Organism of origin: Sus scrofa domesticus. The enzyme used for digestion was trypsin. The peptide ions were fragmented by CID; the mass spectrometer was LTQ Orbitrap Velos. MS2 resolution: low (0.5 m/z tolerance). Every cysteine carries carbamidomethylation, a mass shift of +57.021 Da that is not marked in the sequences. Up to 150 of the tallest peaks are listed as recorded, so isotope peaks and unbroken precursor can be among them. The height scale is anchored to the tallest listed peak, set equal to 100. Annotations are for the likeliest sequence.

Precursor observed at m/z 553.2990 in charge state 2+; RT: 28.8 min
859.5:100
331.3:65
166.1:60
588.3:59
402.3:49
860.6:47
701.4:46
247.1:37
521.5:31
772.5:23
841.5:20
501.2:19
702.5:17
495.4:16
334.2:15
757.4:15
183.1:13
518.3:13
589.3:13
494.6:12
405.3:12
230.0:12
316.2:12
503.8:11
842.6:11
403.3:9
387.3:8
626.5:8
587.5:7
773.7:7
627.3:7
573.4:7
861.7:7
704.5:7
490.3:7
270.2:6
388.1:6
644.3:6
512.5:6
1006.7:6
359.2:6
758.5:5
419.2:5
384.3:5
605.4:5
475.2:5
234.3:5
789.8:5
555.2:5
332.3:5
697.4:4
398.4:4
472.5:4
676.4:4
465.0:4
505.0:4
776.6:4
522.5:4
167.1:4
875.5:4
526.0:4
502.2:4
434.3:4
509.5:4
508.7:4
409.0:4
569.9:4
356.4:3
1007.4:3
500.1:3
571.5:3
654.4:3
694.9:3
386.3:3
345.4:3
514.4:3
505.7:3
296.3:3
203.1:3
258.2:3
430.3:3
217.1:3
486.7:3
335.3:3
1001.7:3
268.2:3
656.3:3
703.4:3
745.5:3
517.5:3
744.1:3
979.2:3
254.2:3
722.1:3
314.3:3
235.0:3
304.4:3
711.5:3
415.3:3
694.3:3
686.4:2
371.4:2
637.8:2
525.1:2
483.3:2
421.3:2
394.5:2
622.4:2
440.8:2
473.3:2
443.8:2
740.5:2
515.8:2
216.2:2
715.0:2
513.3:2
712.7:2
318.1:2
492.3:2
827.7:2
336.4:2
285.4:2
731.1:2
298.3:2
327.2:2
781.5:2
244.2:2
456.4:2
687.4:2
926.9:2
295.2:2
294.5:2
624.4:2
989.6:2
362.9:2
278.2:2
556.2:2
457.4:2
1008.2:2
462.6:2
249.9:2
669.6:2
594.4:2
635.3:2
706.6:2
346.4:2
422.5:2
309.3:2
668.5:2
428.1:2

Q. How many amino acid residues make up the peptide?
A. The peptide has 11 residues.

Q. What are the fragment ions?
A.
m/z 216.2: y2-H2O
m/z 234.3: y2
m/z 247.1: b2
m/z 316.2: b3-H2O
m/z 331.3: y3
m/z 334.2: b3
m/z 402.3: y4
m/z 403.3: y4 13C
m/z 405.3: b4
m/z 503.8: y10^2
m/z 518.3: b5
m/z 588.3: y6
m/z 589.3: y6 13C
m/z 605.4: b6
m/z 686.4: b7-H2O
m/z 701.4: y7
m/z 702.5: y7 13C
m/z 704.5: b7
m/z 757.4: b8-H2O
m/z 758.5: b8-H2O 13C
m/z 772.5: y8
m/z 773.7: y8 13C
m/z 841.5: y9-H2O
m/z 842.6: y9-H2O 13C
m/z 859.5: y9
m/z 860.6: y9 13C

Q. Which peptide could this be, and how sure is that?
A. VM[Oxidation]SALSVAPSK
Probability: 0.99
Alternative assignments: none found

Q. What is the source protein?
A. MICOS complex subunit MIC13 (MICOS13, A1XQR7), residues 91 to 101; it is shared, with other genes numbering 1.